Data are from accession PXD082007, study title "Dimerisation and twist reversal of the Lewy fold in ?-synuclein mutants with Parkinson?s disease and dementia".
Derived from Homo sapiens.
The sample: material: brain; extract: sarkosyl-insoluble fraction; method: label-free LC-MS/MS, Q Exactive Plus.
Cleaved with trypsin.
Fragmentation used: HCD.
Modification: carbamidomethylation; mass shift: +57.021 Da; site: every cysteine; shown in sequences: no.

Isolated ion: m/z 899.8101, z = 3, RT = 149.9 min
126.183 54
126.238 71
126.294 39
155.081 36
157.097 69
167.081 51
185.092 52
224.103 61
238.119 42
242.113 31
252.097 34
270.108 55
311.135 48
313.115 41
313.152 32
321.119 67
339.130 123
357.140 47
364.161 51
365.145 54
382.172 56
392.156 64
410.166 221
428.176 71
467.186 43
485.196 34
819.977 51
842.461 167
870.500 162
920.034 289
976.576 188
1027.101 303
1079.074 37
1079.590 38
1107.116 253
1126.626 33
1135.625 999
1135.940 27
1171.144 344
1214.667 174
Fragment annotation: 155.081 internal GP, 157.097 internal PS-CO, 167.081 internal PS-H2O, 185.092 internal PS, 242.113 a3, 252.097 b3-H2O, 270.108 b3, 313.152 internal GPSA, 339.130 b4-H2O, 357.140 b4, 410.166 b5-H2O, 428.176 b5, 467.186 b6-H2O, 485.196 b6, 819.977 y15^2, 842.461 y24^3, 870.500 y16^2, 920.034 y17^2, 976.576 y18^2, 1027.101 y19^2, 1107.116 y20^2, 1126.626 y21-H2O^2, 1135.625 y21^2, 1171.144 y22^2, 1214.667 y23^2
Likeliest peptide: DGPSAGCTIVTALLSLAMGRPVRQNL, fairly high, 90%
Modifications: only the fixed ones
Elemental formula: C114H197N35O36S2
Calculated mass: 2696.4102 Da
Error: -0.6 ppm
Protein match: Lon protease homolog, mitochondrial (LONP1, P36776)
Location: 852-877
Protein's organism: Homo sapiens
Neutral mass: 2696.408 Da
Specificity: one end was not made by the enzyme